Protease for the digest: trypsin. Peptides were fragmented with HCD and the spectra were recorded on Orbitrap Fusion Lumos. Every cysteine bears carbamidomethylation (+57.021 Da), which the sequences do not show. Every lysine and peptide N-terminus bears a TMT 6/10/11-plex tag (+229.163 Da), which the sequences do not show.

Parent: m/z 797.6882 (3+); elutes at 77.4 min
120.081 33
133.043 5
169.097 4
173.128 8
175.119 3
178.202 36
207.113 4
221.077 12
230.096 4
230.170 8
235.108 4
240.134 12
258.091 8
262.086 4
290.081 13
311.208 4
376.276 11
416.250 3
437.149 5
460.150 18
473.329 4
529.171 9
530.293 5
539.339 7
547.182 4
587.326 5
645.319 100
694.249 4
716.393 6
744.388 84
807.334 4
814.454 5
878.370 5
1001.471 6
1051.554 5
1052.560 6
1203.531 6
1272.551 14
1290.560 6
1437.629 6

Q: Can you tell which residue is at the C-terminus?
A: Aspartate, D.

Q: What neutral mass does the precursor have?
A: By the relation M = (m/z − 1.00728) × 3, M is 2390.043 Da.

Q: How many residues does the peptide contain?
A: The peptide has 18 residues.

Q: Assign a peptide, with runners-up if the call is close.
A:
#1 WNDVPCSDSFLAICEFSD 99%

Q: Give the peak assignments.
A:
221.077,y2
416.250,b1
530.293,b2
645.319,b3
744.388,b4
1001.471,b6
1203.531,b8
1290.560,b9
1437.629,b10
1272.551,b9-H2O
716.393,a4
207.113,internal-SF-CO
230.096,internal-PC-CO
235.108,internal-SF
258.091,internal-PC
262.086,internal-CE-CO
290.081,internal-CE
437.149,internal-CEF
460.150,internal-PCSD
547.182,internal-PCSDS
694.249,internal-PCSDSF
120.081,Imm-F
133.043,Imm-C(cam)
230.170,cleaved tag

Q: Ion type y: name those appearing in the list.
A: y2.

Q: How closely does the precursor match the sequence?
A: Referenced to the computed m/z of 797.6872, the error is +1.2 ppm.

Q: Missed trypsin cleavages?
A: Zero missed sites.